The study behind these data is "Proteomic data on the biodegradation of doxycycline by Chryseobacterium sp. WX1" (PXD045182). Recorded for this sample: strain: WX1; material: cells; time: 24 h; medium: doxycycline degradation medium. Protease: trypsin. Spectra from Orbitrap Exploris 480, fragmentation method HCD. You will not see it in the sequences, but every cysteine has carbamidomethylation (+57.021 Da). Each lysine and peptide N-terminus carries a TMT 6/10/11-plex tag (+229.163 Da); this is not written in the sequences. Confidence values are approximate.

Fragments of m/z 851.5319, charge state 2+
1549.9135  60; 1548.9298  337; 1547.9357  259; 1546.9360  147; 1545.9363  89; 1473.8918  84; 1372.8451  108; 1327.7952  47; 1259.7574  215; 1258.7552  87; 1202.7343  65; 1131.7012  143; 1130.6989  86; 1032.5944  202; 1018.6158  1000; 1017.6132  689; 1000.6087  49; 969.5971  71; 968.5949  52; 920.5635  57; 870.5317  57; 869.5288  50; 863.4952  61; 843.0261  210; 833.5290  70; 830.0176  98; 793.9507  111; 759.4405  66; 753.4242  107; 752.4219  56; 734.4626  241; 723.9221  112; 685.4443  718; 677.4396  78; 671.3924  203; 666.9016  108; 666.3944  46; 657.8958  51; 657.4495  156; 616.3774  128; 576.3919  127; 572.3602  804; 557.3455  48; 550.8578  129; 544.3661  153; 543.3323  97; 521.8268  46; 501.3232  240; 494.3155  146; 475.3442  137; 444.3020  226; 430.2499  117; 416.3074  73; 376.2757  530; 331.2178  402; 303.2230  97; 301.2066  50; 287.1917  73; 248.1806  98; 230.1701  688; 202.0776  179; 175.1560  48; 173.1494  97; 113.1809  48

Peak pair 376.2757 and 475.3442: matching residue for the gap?
The separation is 99.0685, consistent with valine (V) at residue mass 99.0684.

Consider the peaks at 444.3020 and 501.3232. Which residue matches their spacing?
Gap of 57.0212 observed, consistent with residue mass 57.0215 for glycine (G).

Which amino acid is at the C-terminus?
K (lysine).

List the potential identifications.
1. TIGALPSVGTTVK (confidence 99%)

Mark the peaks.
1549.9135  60 [unassigned]; 1548.9298  337 [unassigned]; 1547.9357  259 [unassigned]; 1546.9360  147 [unassigned]; 1545.9363  89 [unassigned]; 1473.8918  84 [unassigned]; 1372.8451  108 [unassigned]; 1327.7952  47 [unassigned]; 1259.7574  215 [unassigned]; 1258.7552  87 [y11+]; 1202.7343  65 [unassigned]; 1131.7012  143 [unassigned]; 1130.6989  86 [y9+]; 1032.5944  202 [unassigned]; 1018.6158  1000 [unassigned]; 1017.6132  689 [y8+]; 1000.6087  49 [unassigned]; 969.5971  71 [unassigned]; 968.5949  52 [b8+]; 920.5635  57 [y7+]; 870.5317  57 [unassigned]; 869.5288  50 [b7+]; 863.4952  61 [unassigned]; 843.0261  210 [unassigned]; 833.5290  70 [y6+]; 830.0176  98 [unassigned]; 793.9507  111 [unassigned]; 759.4405  66 [unassigned]; 753.4242  107 [unassigned]; 752.4219  56 [unassigned]; 734.4626  241 [y5+]; 723.9221  112 [unassigned]; 685.4443  718 [b5+]; 677.4396  78 [y4+]; 671.3924  203 [unassigned]; 666.9016  108 [unassigned]; 666.3944  46 [unassigned]; 657.8958  51 [unassigned]; 657.4495  156 [a5+]; 616.3774  128 [unassigned]; 576.3919  127 [y3+]; 572.3602  804 [b4+]; 557.3455  48 [unassigned]; 550.8578  129 [unassigned]; 544.3661  153 [a4+]; 543.3323  97 [unassigned]; 521.8268  46 [unassigned]; 501.3232  240 [b3+]; 494.3155  146 [unassigned]; 475.3442  137 [y2+]; 444.3020  226 [b2+]; 430.2499  117 [unassigned]; 416.3074  73 [a2+]; 376.2757  530 [y1+]; 331.2178  402 [b1+]; 303.2230  97 [a1+]; 301.2066  50 [unassigned]; 287.1917  73 [unassigned]; 248.1806  98 [unassigned]; 230.1701  688 [whole tag]; 202.0776  179 [unassigned]; 175.1560  48 [unassigned]; 173.1494  97 [unassigned]; 113.1809  48 [unassigned]

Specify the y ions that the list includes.
y1, y2, y3, y4, y5, y6, y7, y8, y9 and y11.